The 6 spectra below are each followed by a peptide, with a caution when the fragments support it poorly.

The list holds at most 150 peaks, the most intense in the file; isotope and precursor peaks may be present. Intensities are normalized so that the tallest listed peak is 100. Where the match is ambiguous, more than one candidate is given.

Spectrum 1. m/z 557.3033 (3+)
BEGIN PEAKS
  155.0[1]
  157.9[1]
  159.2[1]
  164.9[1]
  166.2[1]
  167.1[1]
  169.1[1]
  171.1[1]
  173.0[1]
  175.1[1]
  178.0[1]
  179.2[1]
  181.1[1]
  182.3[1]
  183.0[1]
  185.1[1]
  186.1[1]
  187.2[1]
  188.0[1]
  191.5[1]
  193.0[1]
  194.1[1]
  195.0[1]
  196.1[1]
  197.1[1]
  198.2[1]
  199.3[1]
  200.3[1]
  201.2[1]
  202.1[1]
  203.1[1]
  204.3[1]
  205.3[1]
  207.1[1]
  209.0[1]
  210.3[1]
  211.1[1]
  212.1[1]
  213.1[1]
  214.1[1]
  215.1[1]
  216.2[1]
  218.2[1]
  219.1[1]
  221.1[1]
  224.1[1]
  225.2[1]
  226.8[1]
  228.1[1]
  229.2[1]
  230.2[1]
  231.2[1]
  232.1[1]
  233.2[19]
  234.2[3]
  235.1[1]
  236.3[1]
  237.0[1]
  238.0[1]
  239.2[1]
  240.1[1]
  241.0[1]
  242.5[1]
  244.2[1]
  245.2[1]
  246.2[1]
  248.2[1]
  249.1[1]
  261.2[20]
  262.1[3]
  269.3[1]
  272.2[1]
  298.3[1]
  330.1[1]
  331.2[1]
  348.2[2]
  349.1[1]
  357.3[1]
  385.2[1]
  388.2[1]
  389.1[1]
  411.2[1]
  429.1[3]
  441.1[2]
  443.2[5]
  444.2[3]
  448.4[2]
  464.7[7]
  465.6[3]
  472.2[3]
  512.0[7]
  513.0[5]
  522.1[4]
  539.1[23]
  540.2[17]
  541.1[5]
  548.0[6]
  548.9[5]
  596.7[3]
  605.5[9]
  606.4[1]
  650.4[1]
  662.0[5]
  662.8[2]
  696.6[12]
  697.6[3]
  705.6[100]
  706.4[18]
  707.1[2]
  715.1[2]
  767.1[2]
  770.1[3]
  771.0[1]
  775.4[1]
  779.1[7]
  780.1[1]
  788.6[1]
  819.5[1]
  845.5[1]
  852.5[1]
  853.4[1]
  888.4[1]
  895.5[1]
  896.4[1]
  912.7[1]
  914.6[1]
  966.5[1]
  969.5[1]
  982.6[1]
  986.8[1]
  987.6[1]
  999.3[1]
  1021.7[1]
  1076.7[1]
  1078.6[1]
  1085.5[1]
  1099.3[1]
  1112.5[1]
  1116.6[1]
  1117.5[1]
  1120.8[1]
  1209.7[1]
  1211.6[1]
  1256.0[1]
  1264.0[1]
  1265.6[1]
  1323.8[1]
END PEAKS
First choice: LFSLE(cam)KPNLNYFK 55%; or LFSLEK(cam)PNLNYFK 20%
Ion assignments (best match): y7^2 = 448.4, y9^2 +E(cam)K = 605.5, y10^2 +L = 662.0, y11^2 +S = 705.6, y12^2 +F = 779.1, b2 +LF = 261.2, b3 +S = 348.2, y11-H2O^2 = 696.6, y12-H2O^2 = 770.1, b4-H2O = 443.2, a2 = 233.2

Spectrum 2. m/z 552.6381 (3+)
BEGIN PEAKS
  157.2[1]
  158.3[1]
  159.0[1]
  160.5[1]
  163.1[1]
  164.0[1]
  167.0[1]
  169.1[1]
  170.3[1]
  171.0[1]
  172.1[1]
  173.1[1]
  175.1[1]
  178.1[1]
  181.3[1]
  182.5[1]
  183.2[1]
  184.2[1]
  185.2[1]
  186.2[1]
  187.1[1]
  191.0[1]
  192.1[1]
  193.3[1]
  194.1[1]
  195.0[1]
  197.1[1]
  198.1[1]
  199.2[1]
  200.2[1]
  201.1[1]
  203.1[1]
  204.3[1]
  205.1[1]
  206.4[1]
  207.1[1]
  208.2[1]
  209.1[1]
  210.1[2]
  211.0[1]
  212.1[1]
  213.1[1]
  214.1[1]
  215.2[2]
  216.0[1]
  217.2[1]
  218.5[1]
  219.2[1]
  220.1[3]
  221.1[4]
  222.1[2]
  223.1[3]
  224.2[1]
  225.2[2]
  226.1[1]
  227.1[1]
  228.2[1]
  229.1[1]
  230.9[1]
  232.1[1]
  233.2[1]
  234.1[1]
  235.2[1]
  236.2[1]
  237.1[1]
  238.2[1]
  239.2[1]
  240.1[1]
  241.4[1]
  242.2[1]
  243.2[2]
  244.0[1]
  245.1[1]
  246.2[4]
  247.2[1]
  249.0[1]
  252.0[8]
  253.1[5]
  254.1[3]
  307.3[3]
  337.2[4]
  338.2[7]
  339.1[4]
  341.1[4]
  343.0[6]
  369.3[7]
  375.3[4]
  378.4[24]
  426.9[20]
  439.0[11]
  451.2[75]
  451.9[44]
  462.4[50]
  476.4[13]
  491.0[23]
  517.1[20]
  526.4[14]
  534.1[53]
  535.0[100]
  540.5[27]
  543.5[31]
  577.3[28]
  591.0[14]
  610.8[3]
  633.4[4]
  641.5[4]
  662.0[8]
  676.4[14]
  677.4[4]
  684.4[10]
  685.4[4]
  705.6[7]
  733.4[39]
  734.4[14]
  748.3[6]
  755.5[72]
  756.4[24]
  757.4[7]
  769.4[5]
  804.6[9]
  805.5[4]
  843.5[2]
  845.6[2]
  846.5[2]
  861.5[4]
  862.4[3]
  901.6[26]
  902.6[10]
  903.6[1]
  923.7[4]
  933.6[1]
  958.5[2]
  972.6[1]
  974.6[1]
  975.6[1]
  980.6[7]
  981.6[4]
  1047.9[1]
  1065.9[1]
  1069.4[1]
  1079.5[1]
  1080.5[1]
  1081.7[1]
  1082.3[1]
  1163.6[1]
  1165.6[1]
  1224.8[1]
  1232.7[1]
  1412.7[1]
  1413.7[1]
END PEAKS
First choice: NLHKTSLEGTTVQ(deam)VK 95%
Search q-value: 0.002
Ion assignments: y2 +VK = 246.2, y3 +Q(deam) = 375.3, y6 +TTV = 676.4, y7 +G = 733.4, b6^2 = 341.1, b8 +LE = 923.7, b8^2 = 462.4, b9 +G = 980.6, b9^2 = 491.0, b12^2 +TTV = 641.5, b14^2 +Q(deam)V = 755.5, b2-H2O = 210.1, b4-NH3 = 476.4, b5-NH3 = 577.3, a3 = 337.2, y6 13C = 677.4, y7 13C = 734.4, b9 13C = 981.6

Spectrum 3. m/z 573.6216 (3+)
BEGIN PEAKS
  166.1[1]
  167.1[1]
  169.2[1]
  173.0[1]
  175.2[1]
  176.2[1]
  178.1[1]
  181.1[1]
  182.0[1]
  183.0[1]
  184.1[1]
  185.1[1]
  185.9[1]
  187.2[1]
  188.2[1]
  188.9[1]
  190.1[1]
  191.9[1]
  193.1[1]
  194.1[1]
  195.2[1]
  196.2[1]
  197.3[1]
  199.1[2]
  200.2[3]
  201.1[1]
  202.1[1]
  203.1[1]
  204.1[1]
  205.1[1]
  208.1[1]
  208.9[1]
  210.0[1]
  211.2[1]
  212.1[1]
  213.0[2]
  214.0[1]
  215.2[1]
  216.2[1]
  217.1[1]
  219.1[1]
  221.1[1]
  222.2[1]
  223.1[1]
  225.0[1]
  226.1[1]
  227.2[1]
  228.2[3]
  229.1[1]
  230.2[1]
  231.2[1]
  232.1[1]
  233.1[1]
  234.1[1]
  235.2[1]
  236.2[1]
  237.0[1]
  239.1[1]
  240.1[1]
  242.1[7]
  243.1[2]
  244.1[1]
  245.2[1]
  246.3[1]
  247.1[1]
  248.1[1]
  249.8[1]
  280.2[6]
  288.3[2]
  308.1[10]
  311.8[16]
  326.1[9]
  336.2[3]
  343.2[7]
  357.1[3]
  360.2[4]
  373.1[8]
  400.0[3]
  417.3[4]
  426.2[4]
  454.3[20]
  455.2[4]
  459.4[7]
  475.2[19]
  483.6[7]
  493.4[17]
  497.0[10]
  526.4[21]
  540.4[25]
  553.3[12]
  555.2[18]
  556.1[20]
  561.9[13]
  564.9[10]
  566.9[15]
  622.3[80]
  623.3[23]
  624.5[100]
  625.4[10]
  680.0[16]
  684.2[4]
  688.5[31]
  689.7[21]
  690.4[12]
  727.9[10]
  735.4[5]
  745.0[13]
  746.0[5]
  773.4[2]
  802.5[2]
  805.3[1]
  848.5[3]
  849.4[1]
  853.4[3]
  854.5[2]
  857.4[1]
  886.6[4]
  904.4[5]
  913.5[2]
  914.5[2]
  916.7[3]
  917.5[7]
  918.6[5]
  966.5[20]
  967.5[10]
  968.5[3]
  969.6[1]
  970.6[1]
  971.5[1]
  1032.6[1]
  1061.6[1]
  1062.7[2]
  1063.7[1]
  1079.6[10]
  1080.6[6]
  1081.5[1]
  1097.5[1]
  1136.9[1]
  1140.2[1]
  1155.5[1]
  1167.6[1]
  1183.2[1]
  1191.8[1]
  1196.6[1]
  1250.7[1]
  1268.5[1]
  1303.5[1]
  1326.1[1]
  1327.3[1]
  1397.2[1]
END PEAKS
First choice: ETLQDFHLIFS(fo)NAR 90%
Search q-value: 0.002
Ion assignments: y3 +NAR = 360.2, y4 +S(fo) = 475.2, y5 +F = 622.3, y5^2 = 311.8, y6 +I = 735.4, y7 +L = 848.5, y8^2 +H = 493.4, y9^2 +F = 566.9, y10^2 +D = 624.5, y11^2 +Q = 688.5, y11^3 = 459.4, y12^2 +L = 745.0, y12^3 = 497.0, y2-H2O = 228.2, y3-NH3 = 343.2, b3-H2O = 326.1, b4-H2O = 454.3, b7-H2O = 853.4, b8-H2O = 966.5, b9-H2O = 1079.6, b9-H2O^2 = 540.4, y5 13C = 623.3, y7 13C = 849.4, b7-H2O 13C = 854.5, b8-H2O 13C = 967.5

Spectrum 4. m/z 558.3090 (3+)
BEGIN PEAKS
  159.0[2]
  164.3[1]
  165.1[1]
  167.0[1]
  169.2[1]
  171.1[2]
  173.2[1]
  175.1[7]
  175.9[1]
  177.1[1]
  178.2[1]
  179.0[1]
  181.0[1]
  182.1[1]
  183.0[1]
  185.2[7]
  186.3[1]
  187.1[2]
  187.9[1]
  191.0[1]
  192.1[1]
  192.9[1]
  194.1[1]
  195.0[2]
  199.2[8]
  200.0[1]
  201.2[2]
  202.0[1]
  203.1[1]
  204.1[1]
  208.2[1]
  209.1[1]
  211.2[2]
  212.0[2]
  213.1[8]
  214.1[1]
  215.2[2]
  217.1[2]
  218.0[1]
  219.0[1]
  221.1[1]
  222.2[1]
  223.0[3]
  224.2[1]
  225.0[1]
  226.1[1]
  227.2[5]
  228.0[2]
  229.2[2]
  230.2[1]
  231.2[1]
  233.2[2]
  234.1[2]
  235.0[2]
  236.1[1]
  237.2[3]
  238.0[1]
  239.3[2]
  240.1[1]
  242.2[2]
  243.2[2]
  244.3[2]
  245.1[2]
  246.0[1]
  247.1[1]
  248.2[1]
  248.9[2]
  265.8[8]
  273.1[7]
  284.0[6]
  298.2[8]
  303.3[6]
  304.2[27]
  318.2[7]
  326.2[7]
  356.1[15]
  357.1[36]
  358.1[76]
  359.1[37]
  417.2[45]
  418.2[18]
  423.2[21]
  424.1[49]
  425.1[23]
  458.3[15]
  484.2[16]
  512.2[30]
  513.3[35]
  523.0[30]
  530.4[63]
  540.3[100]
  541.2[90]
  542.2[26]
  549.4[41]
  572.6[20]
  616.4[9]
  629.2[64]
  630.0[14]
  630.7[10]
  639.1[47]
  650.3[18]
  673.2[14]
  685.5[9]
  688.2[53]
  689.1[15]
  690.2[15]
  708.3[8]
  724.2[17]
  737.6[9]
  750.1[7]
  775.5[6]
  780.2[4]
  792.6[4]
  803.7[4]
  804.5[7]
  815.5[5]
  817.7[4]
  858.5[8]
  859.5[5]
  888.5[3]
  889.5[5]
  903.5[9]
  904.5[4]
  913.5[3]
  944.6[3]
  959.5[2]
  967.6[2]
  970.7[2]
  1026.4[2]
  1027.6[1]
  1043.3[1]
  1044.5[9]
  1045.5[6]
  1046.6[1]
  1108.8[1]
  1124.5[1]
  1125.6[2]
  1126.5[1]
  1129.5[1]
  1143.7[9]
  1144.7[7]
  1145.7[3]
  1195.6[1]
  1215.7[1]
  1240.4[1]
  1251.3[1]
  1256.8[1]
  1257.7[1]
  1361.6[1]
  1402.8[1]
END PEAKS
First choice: LITTNSVEE(cam)VILER 70%
Ion assignments: y1 +R = 175.1, y2 +E = 304.2, y3 +L = 417.2, y4 +I = 530.4, y4^2 = 265.8, y6 +E(cam)V = 815.5, y7 +E = 944.6, y11^2 = 673.2, y12^2 +T = 724.2, b2 +LI = 227.2, b8 = 858.5, b9 +E(cam) = 1044.5, b9^2 = 523.0, b10 +V = 1143.7, b10^2 = 572.6, b12^2 +IL = 685.5, b13^2 +E = 750.1, b7-H2O^2 = 356.1, a2 = 199.2, b11^2 or y5 = 629.2, b8 13C = 859.5, b9 13C = 1045.5, b10 13C = 1144.7

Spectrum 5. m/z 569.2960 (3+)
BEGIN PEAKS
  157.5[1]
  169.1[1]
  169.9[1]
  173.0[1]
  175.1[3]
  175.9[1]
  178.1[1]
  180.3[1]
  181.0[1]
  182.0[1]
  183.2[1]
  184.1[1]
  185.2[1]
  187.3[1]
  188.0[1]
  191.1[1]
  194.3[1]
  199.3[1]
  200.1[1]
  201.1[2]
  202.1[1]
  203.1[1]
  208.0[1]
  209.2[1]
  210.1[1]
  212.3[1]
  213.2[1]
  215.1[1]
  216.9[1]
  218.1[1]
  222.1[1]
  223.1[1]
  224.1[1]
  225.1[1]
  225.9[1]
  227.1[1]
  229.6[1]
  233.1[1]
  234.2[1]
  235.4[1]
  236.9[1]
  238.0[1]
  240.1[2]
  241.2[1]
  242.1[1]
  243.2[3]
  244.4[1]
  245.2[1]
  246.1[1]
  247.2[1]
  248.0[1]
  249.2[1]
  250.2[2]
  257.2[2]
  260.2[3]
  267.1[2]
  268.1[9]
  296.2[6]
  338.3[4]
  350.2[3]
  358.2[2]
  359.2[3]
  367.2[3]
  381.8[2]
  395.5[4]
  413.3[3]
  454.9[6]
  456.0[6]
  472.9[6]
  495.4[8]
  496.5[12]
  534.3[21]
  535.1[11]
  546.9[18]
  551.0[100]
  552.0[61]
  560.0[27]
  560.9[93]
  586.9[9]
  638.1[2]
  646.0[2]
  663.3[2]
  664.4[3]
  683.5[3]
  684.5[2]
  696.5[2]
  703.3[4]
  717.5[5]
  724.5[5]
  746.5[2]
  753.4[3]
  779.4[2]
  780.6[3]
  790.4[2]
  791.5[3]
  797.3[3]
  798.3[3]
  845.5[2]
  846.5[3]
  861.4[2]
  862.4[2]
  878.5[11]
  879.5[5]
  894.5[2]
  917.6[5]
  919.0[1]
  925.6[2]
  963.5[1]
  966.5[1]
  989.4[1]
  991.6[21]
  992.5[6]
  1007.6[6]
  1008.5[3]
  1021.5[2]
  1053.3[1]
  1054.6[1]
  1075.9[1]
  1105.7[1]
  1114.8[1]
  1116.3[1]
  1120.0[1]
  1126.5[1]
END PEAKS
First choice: TVSPTTQISAGKSE(cam)SR 70%
Ion assignments: y1 +R = 175.1, y4^2 +SE(cam)S = 268.1, y7 +AGK = 791.5, y8 +S = 878.5, y9 +I = 991.6, y9^2 = 496.5, y10^2 +Q = 560.0, y14^2 = 753.4, y6-NH3 = 703.3, b4-H2O = 367.2, a3 = 260.2, y8 13C = 879.5, y9 13C = 992.5

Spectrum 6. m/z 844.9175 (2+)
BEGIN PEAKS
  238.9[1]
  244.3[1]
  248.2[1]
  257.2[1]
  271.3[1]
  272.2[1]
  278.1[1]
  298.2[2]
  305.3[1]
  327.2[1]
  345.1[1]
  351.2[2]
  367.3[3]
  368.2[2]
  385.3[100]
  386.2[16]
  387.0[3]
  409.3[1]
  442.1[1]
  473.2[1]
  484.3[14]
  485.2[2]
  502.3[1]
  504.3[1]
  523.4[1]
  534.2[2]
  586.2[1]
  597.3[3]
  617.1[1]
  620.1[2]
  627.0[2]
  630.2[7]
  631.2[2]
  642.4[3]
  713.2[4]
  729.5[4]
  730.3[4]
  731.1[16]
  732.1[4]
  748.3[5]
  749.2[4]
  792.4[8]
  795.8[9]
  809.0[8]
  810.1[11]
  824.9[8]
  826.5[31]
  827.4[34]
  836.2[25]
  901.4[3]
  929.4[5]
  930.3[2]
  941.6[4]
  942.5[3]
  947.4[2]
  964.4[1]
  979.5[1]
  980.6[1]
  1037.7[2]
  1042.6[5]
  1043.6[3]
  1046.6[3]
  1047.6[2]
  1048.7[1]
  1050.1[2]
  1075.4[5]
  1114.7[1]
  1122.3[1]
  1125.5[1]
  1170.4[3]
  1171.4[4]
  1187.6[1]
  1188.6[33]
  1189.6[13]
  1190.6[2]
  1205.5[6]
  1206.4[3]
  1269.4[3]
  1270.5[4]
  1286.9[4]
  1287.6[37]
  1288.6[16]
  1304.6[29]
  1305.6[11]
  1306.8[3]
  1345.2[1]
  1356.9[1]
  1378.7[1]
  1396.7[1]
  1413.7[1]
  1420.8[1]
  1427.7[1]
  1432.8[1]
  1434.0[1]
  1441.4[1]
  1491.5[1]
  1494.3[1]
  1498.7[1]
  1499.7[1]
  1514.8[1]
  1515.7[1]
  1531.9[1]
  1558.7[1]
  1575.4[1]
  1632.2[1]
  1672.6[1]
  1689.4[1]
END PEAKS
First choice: (cam)-QAM(ox)NETSEQLVPIR 70%
Ion assignments: y3 +PIR = 385.3, y4 +V = 484.3, y5 +L = 597.3, y8 +SEQ = 941.6, y9 +T = 1042.6, b6 = 748.3, b10 = 1205.5, b11 +V = 1304.6, y3-H2O = 367.3, b5-NH3 = 630.2, b6-H2O = 730.3, b8-NH3 = 947.4, b9-NH3 = 1075.4, b10-NH3 = 1188.6, b11-NH3 = 1287.6, precursor-H2O^2 = 836.2, y4 13C = 485.2, b5-NH3 13C = 631.2, y8 13C = 942.5, y9 13C = 1043.6, b10-NH3 13C = 1189.6, b10 13C = 1206.4, b11-NH3 13C = 1288.6, b11 13C = 1305.6

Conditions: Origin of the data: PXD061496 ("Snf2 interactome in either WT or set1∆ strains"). Sampled organism(s): Saccharomyces cerevisiae. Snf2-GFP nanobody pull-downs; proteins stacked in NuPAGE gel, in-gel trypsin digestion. Cleaved with trypsin. Acquisition instrument: Orbitrap Fusion. Fragment m/z values are accurate only to about 0.5.